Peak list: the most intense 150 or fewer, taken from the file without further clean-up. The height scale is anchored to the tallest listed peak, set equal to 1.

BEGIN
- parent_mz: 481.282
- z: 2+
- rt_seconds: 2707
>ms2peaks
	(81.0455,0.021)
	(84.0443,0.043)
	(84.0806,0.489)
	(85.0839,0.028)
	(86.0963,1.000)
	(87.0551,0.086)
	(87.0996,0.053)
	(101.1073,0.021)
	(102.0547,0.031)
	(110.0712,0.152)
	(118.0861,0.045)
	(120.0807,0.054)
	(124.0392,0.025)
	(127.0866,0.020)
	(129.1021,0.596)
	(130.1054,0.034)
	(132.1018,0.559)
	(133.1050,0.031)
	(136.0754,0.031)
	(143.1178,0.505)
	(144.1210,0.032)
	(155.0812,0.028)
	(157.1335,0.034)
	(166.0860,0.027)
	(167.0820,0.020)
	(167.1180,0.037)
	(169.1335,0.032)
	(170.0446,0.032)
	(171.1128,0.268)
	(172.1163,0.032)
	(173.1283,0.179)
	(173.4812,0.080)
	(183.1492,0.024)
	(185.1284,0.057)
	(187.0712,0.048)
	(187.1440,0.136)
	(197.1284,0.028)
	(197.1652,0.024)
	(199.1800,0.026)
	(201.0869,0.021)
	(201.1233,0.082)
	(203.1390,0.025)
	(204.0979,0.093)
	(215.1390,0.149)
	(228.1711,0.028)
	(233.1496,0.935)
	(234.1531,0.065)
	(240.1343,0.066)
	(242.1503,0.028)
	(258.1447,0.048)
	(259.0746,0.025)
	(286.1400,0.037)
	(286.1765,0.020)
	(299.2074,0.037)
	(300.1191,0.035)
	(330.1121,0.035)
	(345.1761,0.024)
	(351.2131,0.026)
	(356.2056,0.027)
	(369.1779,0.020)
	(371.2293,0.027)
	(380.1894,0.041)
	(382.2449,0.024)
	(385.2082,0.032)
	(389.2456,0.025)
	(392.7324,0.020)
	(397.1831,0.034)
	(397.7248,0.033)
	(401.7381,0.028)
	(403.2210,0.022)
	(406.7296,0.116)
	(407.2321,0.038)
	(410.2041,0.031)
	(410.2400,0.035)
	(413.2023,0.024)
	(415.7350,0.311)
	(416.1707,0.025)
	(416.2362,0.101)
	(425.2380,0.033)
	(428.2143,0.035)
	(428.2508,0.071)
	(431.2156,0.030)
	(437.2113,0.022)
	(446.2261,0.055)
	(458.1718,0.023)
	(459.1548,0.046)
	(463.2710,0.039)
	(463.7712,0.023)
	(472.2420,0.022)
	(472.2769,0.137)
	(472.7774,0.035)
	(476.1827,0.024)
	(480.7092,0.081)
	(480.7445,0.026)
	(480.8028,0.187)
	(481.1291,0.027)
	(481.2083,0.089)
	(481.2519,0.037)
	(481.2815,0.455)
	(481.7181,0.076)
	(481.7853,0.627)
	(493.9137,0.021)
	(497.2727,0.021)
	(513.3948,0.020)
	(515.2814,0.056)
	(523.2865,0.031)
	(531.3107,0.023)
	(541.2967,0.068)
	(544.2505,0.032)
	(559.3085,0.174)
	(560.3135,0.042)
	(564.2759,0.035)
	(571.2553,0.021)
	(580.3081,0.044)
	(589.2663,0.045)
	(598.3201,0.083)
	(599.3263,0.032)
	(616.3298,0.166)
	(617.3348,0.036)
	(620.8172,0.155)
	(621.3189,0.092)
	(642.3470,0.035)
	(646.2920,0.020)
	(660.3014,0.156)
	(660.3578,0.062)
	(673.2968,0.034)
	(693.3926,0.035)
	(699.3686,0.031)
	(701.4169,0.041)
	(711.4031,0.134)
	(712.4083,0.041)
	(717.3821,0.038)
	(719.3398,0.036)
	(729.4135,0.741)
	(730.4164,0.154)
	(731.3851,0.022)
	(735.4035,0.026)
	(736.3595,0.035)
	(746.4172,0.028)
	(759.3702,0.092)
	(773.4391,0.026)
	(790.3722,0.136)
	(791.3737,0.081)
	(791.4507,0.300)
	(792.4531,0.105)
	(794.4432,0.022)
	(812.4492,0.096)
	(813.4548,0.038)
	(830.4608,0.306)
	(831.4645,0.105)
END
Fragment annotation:
| m/z | ion |
|---|---|
| 132.1018 | y1 +L |
| 233.1496 | y2 +T |
| 791.4507 | y7 |
| 171.1128 | b2 +AV |
| 299.2074 | b3 +K |
| 428.2508 | b4 +E |
| 515.2814 | b5 +S |
| 258.1447 | b5(2+) |
| 616.3298 | b6 +T |
| 729.4135 | b7 +I |
| 830.4608 | b8 +T |
| 415.7350 | b8(2+) |
| 215.1390 | y2-H2O |
| 773.4391 | y7-H2O |
| 410.2400 | b4-H2O |
| 497.2727 | b5-H2O |
| 598.3201 | b6-H2O |
| 711.4031 | b7-H2O |
| 356.2056 | b7-H2O(2+) |
| 812.4492 | b8-H2O |
| 406.7296 | b8-H2O(2+) |
| 143.1178 | a2 |
| 701.4169 | a7 |
| 472.2769 | precursor-H2O(2+) |
| 481.2815 | precursor(2+) |
| 228.1711 | int(VK) |
| 345.1761 | int(KES) |
| 403.2210 | int(STIT) |
| 431.2156 | int(ESTI) |
| 446.2261 | int(KEST) |
| 84.0443 | immonium E-H2O |
| 84.0806 | immonium K-NH3 |
| 86.0963 | immonium L/I |
| 101.1073 | immonium K |
| 102.0547 | immonium E |
| 85.0839 | immonium K-NH3 13C |
| 87.0996 | immonium L/I 13C |
| 133.1050 | y1 13C |
| 144.1210 | a2 13C |
| 172.1163 | b2 13C |
| 234.1531 | y2 13C |
| 407.2321 | b8-H2O(2+) 13C |
| 416.2362 | b8(2+) 13C |
| 472.7774 | precursor-H2O(2+) 13C |
| 599.3263 | b6-H2O 13C |
| 617.3348 | b6 13C |
| 712.4083 | b7-H2O 13C |
| 730.4164 | b7 13C |
| 792.4531 | y7 13C |
| 813.4548 | b8-H2O 13C |
| 831.4645 | b8 13C |
Putative IDs:
#1 AVKESTITL (prob. 99%)
PTMs: none; Formula: C42H76N10O15; Monoisotopic mass: 960.5492 Da; Share of listed intensity explained: 59%; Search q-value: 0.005; Organism: Homo sapiens; Measured neutral mass: 960.549 Da; Order not shown by the fragments: A1-V2

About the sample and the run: Biological source: Homo sapiens. Peptides analyzed as is, no protease digest. Instrument: Orbitrap Fusion; fragmentation: HCD.